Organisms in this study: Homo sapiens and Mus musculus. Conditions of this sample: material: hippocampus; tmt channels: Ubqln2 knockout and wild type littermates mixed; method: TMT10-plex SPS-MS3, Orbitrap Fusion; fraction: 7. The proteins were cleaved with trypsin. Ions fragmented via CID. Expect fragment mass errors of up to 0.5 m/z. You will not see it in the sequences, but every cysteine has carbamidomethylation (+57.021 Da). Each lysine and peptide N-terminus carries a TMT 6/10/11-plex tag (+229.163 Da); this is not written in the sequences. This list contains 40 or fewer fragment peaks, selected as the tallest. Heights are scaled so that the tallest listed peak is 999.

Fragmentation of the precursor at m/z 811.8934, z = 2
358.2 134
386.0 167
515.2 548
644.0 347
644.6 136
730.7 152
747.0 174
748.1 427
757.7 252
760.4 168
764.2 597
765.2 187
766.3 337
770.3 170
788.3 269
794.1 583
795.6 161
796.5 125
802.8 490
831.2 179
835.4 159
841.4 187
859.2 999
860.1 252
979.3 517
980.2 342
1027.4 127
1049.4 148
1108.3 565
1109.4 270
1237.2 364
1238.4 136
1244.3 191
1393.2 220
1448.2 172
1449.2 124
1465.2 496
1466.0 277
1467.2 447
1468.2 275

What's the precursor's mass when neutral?
By the relation M = (m/z − 1.00728) × 2, M is 1621.772 Da.

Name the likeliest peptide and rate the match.
GVEEGSAPAGCGFR
How sure: 99%

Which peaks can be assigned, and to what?
mz,ion
764.2,y7+
835.4,y8+
979.3,y10+
1108.3,y11+
1237.2,y12+
386.0,b2+
515.2,b3+
788.3,b6+
859.2,b7+
1027.4,b9+
1244.3,b11+
770.3,b6-H2O+
841.4,b7-H2O+
358.2,a2+
802.8,prec-H2O++
765.2,y7+ isotope
860.1,b7+ isotope
980.2,y10+ isotope
1109.4,y11+ isotope
1238.4,y12+ isotope

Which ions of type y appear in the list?
y7, y8, y10, y11 and y12.

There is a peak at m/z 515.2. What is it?
The ion observed at m/z 515.2 is b3+. It represents the first 3 residues (GVE), charge 1+.

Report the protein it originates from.
Inositol hexakisphosphate and diphosphoinositol-pentakisphosphate kinase 1 (Ppip5k1, A2ARP1, Mus musculus), residues 911 to 924.